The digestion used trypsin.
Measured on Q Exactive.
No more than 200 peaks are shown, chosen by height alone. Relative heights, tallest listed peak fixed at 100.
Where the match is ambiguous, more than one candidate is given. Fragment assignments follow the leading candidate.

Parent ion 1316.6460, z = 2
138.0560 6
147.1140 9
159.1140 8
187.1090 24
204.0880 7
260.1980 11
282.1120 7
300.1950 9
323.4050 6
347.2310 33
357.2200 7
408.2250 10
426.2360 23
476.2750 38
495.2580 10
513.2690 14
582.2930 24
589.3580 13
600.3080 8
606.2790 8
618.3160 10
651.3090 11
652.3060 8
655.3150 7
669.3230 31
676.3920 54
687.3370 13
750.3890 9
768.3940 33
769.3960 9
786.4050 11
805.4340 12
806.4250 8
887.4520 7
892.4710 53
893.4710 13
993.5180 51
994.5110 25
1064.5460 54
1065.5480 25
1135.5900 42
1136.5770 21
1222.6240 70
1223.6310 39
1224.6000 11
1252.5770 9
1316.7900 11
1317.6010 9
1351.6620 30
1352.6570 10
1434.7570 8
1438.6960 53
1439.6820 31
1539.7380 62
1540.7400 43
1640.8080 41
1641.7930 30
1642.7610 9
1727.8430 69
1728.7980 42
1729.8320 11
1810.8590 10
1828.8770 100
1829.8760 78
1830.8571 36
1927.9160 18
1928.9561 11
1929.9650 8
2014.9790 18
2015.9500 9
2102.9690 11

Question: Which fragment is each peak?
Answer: 147.1140 y1 +K; 260.1980 y2 +L; 347.2310 y3 +S; 476.2750 y4 +E; 589.3580 y5 +I; 676.3920 y6 +S; 805.4340 y7 +E; 892.4710 y8 +S; 993.5180 y9 +T; 1064.5460 y10 +A; 1135.5900 y11 +A; 1222.6240 y12 +S; 1351.6620 y13 +E; 1438.6960 y14 +S; 1539.7380 y15 +T; 1640.8080 y16 +T; 1727.8430 y17 +S; 1828.8770 y18 +T; 2014.9790 y20 +SV; 187.1090 b2 +SV; 300.1950 b3 +L; 357.2200 b4 +G; 618.3160 b7 +SSS; 1810.8590 y18-H2O; 426.2360 b5-H2O; 513.2690 b6-H2O; 600.3080 b7-H2O; 687.3370 b8-H2O; 786.4050 b9-H2O; 887.4520 b10-H2O; 159.1140 a2; 893.4710 y8 isotope; 1065.5480 y10 isotope; 1223.6310 y12 isotope; 1352.6570 y13 isotope; 1540.7400 y15 isotope; 1829.8760 y18 isotope

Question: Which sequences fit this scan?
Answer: SVLGSSSSVTSTTSESAATSESIESLK (99%)

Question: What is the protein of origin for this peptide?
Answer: TSA1-like protein (NAI2, Q9LSB4), residues 565 to 591 (shared; other genes: 2).

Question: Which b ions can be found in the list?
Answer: b2, b3, b4 and b7.

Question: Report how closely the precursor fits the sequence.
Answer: Theoretical m/z = 1316.6378, thus error = +6.2 ppm.